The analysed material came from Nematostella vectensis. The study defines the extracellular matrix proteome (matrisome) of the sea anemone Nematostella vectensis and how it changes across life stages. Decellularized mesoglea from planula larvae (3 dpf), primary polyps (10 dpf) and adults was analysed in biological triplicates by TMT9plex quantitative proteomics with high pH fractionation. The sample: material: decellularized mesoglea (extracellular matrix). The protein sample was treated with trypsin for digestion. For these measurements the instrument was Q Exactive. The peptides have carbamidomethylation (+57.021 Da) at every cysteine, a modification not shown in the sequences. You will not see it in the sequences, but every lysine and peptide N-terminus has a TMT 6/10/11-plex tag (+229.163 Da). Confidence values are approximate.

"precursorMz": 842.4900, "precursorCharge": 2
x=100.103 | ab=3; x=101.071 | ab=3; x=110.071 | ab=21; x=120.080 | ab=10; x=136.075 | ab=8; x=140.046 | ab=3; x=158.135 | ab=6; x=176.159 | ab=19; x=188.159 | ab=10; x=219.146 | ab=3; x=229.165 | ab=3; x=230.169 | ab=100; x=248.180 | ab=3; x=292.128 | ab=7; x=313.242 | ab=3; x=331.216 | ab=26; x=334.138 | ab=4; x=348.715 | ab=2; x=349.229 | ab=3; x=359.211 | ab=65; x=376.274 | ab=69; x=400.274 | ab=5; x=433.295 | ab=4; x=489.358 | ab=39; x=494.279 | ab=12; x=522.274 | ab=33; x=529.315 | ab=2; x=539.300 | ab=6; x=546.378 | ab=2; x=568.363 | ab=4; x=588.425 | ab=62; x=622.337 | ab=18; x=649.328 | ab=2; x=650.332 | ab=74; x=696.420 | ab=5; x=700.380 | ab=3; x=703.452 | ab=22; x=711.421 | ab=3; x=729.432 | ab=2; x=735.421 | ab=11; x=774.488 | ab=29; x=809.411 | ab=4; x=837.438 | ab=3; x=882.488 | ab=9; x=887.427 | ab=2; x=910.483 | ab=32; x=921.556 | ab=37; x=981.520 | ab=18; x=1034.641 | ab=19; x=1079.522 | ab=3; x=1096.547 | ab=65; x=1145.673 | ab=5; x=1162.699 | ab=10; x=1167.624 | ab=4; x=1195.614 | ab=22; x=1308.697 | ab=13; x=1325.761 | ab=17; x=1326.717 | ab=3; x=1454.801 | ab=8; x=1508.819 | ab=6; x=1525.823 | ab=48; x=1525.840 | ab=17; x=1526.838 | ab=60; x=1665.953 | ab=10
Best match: EYQLFADVLK
Est. probability: 99%
Mods: only the fixed ones; Matched intensity: 74%; Bond coverage: 9 of 9; Neutral mass: 1682.965 Da; Residues the ladder does not order: none
Fragment assignments:
101.071: imm(Q)
120.080: imm(F)
136.075: imm(Y)
230.169: tag ion
292.128: YQ internal
331.216: a1
334.138: FAD internal
359.211: b1
376.274: y1
489.358: y2
494.279: a2
522.274: b2
588.425: y3
622.337: a3
650.332: b3
703.452: y4
774.488: y5
882.488: a5
910.483: b5
921.556: y6
981.520: b6
1034.641: y7
1079.522: b7-NH3
1096.547: b7
1145.673: y8-NH3
1162.699: y8
1167.624: a8
1195.614: b8
1308.697: b9
1325.761: y9